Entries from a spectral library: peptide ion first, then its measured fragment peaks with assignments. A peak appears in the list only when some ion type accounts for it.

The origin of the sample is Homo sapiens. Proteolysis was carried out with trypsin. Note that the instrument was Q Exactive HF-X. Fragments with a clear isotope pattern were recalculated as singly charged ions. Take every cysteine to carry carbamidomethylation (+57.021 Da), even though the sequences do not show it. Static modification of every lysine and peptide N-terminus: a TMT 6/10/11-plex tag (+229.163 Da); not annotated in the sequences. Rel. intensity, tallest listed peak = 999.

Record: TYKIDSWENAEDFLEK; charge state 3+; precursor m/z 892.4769
m/z 120.081 intensité 121 "immonium F" | m/z 136.076 intensité 84 "immonium Y" | m/z 159.092 intensité 132 "immonium W" | m/z 230.171 intensité 999 "whole tag"
m/z 331.219 intensité 85 "b1" | m/z 376.277 intensité 456 "y1" | m/z 505.319 intensité 259 "y2" | m/z 618.405 intensité 134 "y3"
m/z 765.473 intensité 211 "y4" | m/z 823.547 intensité 50 "a3" | m/z 851.541 intensité 143 "b3" | m/z 880.503 intensité 120 "y5"
m/z 936.630 intensité 52 "a4" | m/z 964.625 intensité 67 "b4" | m/z 1009.546 intensité 93 "y6" | m/z 1079.653 intensité 872 "b5"
m/z 1080.577 intensité 50 "y7" | m/z 1138.691 intensité 54 "a6" | m/z 1166.685 intensité 156 "b6" | m/z 1194.626 intensité 85 "y8"
m/z 1324.770 intensité 213 "a7" | m/z 1352.765 intensité 110 "b7" | m/z 1453.812 intensité 78 "a8" | m/z 1481.808 intensité 242 "b8"
m/z 1595.851 intensité 270 "b9" | m/z 1666.889 intensité 89 "b10" | m/z 1795.933 intensité 53 "b11" | m/z 1893.942 intensité 73 "b12-NH3"
m/z 1910.959 intensité 224 "b12" | m/z 2675.424 intensité 169 "prec"
Est. probability: 0.99

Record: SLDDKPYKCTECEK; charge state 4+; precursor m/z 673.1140
m/z 230.171 intensité 532 "whole tag" | m/z 317.203 intensité 46 "b1" | m/z 376.276 intensité 78 "y1" | m/z 430.287 intensité 28 "b2"
m/z 545.315 intensité 133 "b3" | m/z 660.342 intensité 191 "b4" | m/z 665.350 intensité 63 "y3" | m/z 794.393 intensité 28 "y4"
m/z 895.442 intensité 35 "y5" | m/z 1017.600 intensité 60 "b5" | m/z 1055.474 intensité 34 "y6" | m/z 1672.849 intensité 100 "y9"
m/z 2030.106 intensité 258 "y10" | m/z 2145.135 intensité 104 "y11" | m/z 2689.441 intensité 999 "prec"
Est. probability: 0.99

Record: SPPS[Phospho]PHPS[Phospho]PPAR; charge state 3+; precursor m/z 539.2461
m/z 110.072 intensité 197 "immonium H" | m/z 112.087 intensité 40 "immonium R-NH3" | m/z 175.119 intensité 209 "y1" | m/z 230.171 intensité 355 "whole tag"
m/z 289.208 intensité 58 "a1" | m/z 317.203 intensité 406 "b1" | m/z 343.210 intensité 62 "y3" | m/z 422.253 intensité 42 "y4-H2O"
m/z 423.236 intensité 58 "y4-NH3" | m/z 440.263 intensité 577 "y4" | m/z 509.284 intensité 85 "y5-H3PO4" | m/z 580.331 intensité 382 "b4-H3PO4"
m/z 606.338 intensité 999 "y6-H3PO4" | m/z 677.384 intensité 599 "b5-H3PO4" | m/z 704.315 intensité 99 "y6" | m/z 743.397 intensité 43 "y7-H3PO4"
m/z 814.443 intensité 251 "b6-H3PO4" | m/z 841.374 intensité 35 "y7"
Est. probability: 0.98

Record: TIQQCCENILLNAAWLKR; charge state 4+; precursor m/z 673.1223
m/z 101.071 intensité 362 "immonium Q" | m/z 102.055 intensité 231 "immonium E" | m/z 133.043 intensité 558 "immonium C(cam)" | m/z 159.092 intensité 84 "immonium W"
m/z 175.120 intensité 425 "y1" | m/z 199.181 intensité 107 "IL-CO internal" | m/z 200.140 intensité 176 "NI-CO internal" | m/z 227.176 intensité 81 "IL internal"
m/z 228.135 intensité 170 "NI internal" | m/z 230.171 intensité 690 "whole tag" | m/z 244.094 intensité 115 "EN internal" | m/z 290.082 intensité 151 "CE internal"
m/z 331.219 intensité 423 "b1" | m/z 341.220 intensité 93 "NIL internal" | m/z 357.178 intensité 75 "ENI internal" | m/z 404.125 intensité 113 "CEN internal"
m/z 416.309 intensité 114 "a2" | m/z 444.303 intensité 770 "b2" | m/z 544.367 intensité 112 "a3" | m/z 572.363 intensité 999 "b3"
m/z 700.422 intensité 500 "b4" | m/z 860.452 intensité 219 "b5" | m/z 902.581 intensité 88 "y5" | m/z 973.618 intensité 119 "y6"
m/z 1087.661 intensité 373 "y7" | m/z 1200.746 intensité 617 "y8" | m/z 1313.831 intensité 859 "y9" | m/z 1426.916 intensité 204 "y10"
m/z 1670.000 intensité 125 "y12"
Est. probability: 0.99